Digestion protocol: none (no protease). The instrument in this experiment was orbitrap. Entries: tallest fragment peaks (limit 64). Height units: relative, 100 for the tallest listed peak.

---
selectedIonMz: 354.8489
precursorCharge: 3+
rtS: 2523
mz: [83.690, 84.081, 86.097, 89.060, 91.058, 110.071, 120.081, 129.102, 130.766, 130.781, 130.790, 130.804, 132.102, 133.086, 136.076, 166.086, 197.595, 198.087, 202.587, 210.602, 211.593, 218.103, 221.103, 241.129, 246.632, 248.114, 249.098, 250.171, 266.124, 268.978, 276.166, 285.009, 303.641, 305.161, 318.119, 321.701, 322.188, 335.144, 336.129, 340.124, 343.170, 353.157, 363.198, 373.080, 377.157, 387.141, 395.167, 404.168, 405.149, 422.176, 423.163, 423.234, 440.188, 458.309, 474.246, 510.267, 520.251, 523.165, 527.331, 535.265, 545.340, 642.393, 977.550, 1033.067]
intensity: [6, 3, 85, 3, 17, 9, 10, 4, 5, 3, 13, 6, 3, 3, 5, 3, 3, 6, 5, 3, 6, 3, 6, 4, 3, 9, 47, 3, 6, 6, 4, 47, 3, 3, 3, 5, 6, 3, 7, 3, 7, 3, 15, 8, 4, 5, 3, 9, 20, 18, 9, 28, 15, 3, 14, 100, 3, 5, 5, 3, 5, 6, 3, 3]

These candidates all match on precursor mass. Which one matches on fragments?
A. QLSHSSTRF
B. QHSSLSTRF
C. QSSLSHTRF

B = QHSSLSTRF. Ion types: b and y; matched: 4 for A, 7 for B and 3 for C.

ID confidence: 99%
Matched peaks: {"y1+ +F": 166.086, "y2+ +R": 322.188, "y3+ +T": 423.234, "y4+ +S": 510.267, "b2+ +QH": 266.124, "b3+ +S": 353.157, "b4+ +S": 440.188, "y2-NH3+": 305.161, "y4-H2O++": 246.632, "b2-H2O+": 248.114, "b2-NH3+": 249.098, "b3-H2O+": 335.144, "b3-NH3+": 336.129, "b4-H2O+": 422.176, "b4-NH3+": 423.163, "b4-H2O++": 211.593, "b5-H2O+": 535.265, "L/I immonium": 86.097, "H immonium": 110.071, "F immonium": 120.081}